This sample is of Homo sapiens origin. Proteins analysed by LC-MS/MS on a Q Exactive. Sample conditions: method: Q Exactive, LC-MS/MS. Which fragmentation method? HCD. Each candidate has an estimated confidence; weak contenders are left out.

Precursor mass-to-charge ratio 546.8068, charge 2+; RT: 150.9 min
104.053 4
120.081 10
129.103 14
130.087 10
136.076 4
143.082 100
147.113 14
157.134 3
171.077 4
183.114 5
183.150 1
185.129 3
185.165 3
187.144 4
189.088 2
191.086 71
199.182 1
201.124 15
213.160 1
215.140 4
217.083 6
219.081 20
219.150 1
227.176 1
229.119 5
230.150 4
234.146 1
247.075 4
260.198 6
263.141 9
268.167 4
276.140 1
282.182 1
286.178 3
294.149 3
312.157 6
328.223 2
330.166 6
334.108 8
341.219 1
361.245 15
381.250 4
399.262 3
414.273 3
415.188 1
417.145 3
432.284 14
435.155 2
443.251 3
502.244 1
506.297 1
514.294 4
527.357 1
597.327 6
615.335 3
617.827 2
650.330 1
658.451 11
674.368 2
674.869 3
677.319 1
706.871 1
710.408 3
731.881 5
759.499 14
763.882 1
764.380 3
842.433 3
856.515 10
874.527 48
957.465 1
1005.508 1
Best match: SMDTLLATLK (near certain)
Formula: C47H85N11O16S | Calculated mass: 1091.5896 Da | Precursor error: +8.6 ppm | Share of listed intensity explained: 60% | From protein: Copper transport protein ATOX1 (ATOX1, O00244) | Protein positions: 47-56 | Species: Homo sapiens | Stretches of unproven order: S1-M2
Assigned peaks: imm M at 104.053, y1-H2O at 129.103, y1-NH3 at 130.087, y1 at 147.113, LA-CO internal at 157.134, LA internal at 185.129, TL-CO internal at 187.144, DT-CO internal at 189.088, a2 at 191.086, LL-CO internal at 199.182, TL internal at 215.140, DT internal at 217.083, b2 at 219.081, LL internal at 227.176, MD internal at 247.075, y2 at 260.198, LAT-H2O internal at 268.167, LAT internal at 286.178, DTL-H2O internal at 312.157, TLL internal at 328.223, DTL internal at 330.166, b3 at 334.108, y3 at 361.245, TLLA internal at 399.262, y4-H2O at 414.273, b4-H2O at 417.145, y4 at 432.284, b4 at 435.155, DTLL internal at 443.251, y5-H2O at 527.357, y6 at 658.451, y7 at 759.499, y8-H2O at 856.515, y8 at 874.527